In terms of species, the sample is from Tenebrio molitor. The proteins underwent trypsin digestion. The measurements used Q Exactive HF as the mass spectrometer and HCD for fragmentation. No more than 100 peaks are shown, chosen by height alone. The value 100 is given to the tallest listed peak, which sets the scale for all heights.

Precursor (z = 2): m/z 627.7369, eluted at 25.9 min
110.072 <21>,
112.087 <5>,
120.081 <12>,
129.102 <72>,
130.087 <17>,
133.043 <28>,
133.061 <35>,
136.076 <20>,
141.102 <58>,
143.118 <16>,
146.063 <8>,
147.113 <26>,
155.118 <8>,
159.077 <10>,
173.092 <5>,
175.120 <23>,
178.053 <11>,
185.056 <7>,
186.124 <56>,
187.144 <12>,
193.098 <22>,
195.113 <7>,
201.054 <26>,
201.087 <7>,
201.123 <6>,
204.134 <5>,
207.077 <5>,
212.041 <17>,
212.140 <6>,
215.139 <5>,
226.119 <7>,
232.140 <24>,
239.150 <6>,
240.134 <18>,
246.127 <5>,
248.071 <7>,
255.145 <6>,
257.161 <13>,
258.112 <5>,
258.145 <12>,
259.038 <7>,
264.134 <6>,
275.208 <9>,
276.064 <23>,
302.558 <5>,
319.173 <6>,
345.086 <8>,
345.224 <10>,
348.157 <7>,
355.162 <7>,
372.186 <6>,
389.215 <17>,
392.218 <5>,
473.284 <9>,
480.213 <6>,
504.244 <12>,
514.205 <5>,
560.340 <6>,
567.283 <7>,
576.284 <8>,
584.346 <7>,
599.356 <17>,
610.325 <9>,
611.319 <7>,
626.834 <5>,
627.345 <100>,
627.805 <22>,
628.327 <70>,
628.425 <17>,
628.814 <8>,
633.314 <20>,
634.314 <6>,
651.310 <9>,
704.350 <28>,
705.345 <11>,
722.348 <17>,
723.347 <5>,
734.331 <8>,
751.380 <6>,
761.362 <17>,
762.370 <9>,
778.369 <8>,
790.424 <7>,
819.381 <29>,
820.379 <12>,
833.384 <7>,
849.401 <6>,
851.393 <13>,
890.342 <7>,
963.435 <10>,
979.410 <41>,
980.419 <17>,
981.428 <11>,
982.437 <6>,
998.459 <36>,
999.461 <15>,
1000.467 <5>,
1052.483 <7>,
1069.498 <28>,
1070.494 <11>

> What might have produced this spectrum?
- DC(+57.02)C(+57.02)DAC(+57.02)QLGR | 99%

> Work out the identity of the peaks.
112.087 Imm-R-NH3, 133.043 Imm-C(cam), 175.120 y1, 232.140 y2, 248.071 a2, 276.064 b2, 345.224 y3, 473.284 y4, 633.314 y5, 634.314 y5+i, 704.350 y6, 819.381 y7, 820.379 y7+i, 979.410 y8, 980.419 y8+i, 981.428 y8+2i, 982.437 y8+3i

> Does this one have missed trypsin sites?
The peptide contains none.

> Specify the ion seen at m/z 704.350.
What appears at m/z 704.350 is y6, namely the last 6 residues (ACQLGR), charge 1+.

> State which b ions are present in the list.
b2.